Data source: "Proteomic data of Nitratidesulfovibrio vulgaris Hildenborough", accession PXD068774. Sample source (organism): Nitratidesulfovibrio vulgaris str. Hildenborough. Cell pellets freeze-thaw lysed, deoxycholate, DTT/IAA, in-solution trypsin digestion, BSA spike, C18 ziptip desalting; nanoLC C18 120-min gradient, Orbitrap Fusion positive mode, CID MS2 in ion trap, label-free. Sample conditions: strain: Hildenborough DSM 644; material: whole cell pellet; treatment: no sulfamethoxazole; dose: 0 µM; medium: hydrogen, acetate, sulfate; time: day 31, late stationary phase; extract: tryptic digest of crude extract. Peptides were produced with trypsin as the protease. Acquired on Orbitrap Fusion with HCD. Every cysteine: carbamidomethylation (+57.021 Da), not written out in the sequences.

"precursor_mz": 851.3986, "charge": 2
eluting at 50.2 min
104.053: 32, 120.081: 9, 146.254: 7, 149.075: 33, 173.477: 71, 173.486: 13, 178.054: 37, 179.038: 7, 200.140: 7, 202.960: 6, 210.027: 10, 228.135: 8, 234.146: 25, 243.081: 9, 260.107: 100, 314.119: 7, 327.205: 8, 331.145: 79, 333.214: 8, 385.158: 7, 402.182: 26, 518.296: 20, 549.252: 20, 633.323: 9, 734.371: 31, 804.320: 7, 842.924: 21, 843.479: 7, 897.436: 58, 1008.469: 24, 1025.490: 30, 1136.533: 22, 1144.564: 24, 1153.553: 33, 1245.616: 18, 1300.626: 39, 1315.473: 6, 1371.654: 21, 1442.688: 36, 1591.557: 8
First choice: MQAAFQQYTDNAVSK (confidence 99%)
PTMs: none | Theoretical neutral mass: 1700.7828 Da | Bond coverage: 11 of 14 | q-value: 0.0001 | Protein's organism: Nitratidesulfovibrio vulgaris | Measured neutral mass: 1700.783 Da
Fragment matches:
* 260.107 = b2
* 331.145 = b3
* 897.436 = y8
* 1300.626 = y11
* 1442.688 = y13
* 1153.553 = y10
* 104.053 = immonium M
* 734.371 = y7
* 1025.490 = y9
* 402.182 = b4
* 234.146 = y2
* 1008.469 = y9-17
* 1136.533 = y10-17
* 1371.654 = y12
* 518.296 = y5
* 549.252 = b5
* 633.323 = y6
* 243.081 = b2-17
* 120.081 = immonium F
* 333.214 = y3
* 385.158 = b4-17
* 314.119 = b3-17